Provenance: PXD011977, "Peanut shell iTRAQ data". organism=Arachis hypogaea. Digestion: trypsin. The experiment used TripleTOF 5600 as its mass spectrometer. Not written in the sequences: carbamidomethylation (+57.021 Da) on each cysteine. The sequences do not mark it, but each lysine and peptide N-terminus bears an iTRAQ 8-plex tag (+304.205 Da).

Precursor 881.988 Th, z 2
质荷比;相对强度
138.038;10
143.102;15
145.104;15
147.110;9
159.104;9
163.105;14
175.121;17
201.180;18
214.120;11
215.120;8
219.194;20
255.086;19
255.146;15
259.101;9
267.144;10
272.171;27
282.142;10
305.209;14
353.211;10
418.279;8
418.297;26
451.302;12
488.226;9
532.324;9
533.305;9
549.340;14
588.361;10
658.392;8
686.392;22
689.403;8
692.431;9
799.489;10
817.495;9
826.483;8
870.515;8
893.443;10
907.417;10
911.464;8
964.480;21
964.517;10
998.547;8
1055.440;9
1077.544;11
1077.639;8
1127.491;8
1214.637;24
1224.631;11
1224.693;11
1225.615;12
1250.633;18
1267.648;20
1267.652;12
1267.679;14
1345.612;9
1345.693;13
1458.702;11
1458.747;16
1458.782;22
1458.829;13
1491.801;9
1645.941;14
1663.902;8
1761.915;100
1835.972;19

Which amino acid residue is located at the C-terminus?
Arginine [R].

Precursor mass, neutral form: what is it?
Take the m/z, subtract 1.00728, multiply what remains by 2, and you get 1761.961 Da.

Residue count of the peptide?
Residues: 12.

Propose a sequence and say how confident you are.
LMHIAFITMEPR 99%

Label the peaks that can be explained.
175.121 y1; 272.171 y2; 893.443 y7; 964.480 y8; 1214.637 y10; 1345.693 y11; 418.297 b1; 549.340 b2; 686.392 b3; 799.489 b4; 870.515 b5; 1491.801 b10; 255.146 y2-17; 658.392 a3